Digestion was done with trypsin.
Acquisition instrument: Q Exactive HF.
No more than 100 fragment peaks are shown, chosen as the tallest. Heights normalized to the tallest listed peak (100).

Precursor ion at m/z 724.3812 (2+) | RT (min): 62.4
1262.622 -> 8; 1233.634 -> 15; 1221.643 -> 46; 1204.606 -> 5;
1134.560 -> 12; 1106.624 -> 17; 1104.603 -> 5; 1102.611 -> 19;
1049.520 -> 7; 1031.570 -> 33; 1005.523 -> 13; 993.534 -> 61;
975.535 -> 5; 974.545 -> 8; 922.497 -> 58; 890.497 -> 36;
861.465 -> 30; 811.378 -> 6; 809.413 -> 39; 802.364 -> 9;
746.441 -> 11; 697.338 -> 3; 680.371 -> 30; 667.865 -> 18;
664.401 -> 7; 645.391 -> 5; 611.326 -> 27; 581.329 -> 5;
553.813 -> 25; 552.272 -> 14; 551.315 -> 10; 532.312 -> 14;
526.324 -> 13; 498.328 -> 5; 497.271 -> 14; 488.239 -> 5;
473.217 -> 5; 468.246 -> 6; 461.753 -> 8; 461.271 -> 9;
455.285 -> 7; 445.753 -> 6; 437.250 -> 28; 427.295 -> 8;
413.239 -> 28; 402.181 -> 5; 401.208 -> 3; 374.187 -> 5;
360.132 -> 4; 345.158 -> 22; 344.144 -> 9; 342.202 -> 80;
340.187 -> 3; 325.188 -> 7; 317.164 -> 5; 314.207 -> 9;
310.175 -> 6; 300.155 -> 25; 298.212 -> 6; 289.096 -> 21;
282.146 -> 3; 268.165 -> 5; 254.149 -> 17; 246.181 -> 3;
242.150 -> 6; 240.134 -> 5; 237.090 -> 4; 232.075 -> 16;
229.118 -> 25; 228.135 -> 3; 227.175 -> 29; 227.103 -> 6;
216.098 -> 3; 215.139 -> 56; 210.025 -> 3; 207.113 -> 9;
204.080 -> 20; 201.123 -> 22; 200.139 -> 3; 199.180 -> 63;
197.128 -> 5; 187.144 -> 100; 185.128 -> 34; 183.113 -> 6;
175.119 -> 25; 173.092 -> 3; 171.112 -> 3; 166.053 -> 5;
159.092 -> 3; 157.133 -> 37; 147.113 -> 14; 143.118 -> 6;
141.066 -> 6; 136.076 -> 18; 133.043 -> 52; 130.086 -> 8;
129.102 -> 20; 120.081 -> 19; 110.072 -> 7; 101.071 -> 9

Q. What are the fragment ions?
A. 147.113 (y1+ +K) | 310.175 (y2+ +Y) | 551.315 (y5+ +GAI) | 664.401 (y6+ +I) | 890.497 (y8+ +PE) | 445.753 (y8++) | 1005.523 (y9+ +D) | 1134.560 (y10+ +E) | 1233.634 (y11+ +V) | 215.139 (b2+ +TI) | 314.207 (b3+ +V) | 129.102 (y1-H2O+) | 130.086 (y1-NH3+) | 197.128 (b2-H2O+) | 187.144 (a2+) | 136.076 (imm(Y))

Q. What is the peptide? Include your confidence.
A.
  TIVEDPEIGAIYK - 90%
  ALC[Carbamidomethyl]AGIDTLANTVK as its M+1 isotope - 5%

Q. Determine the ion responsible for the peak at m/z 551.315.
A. Peak at m/z 551.315, assigned y5+: the last 5 residues (GAIYK), charge 1+.

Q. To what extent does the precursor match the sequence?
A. Against the calculated m/z of 724.3876, the error is -8.8 ppm.

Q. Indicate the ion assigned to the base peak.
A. Peak m/z 187.144 -> a2+: the first 2 residues (TI), charge 1+, minus CO.

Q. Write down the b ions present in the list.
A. b2 and b3.